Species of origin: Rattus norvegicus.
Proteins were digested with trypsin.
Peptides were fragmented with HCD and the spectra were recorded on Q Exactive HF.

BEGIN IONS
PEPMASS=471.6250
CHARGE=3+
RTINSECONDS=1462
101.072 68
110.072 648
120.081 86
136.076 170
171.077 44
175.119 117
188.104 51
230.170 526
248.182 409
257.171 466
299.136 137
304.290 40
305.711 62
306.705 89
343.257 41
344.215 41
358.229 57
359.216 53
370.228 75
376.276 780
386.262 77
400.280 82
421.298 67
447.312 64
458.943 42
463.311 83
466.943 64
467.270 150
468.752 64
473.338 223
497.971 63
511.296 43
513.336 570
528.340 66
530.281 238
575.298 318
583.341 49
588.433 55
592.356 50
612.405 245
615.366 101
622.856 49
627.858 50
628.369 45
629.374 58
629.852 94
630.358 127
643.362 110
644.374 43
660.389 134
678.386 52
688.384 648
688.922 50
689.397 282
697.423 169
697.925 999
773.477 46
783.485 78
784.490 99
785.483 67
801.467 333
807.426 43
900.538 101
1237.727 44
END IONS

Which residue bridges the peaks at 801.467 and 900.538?
The gap is 99.071, which matches valine (V), residue mass 99.068.

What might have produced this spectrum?
[+229.1629]-NSSGLIVHK[+229.1629] (almost certain, 99%)

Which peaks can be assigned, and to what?
- 110.072: imm. H
- 230.170: intact tag
- 257.171: y2^2+
- 306.705: y3^2+
- 344.215: b1
- 376.276: y1
- 513.336: y2
- 575.298: b4
- 612.405: y3
- 660.389: a5
- 688.384: b5
- 773.477: a6
- 801.467: b6
- 900.538: b7

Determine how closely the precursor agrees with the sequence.
The m/z should be 471.6257 in theory, so the error is -1.5 ppm.

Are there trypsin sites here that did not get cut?
None were missed.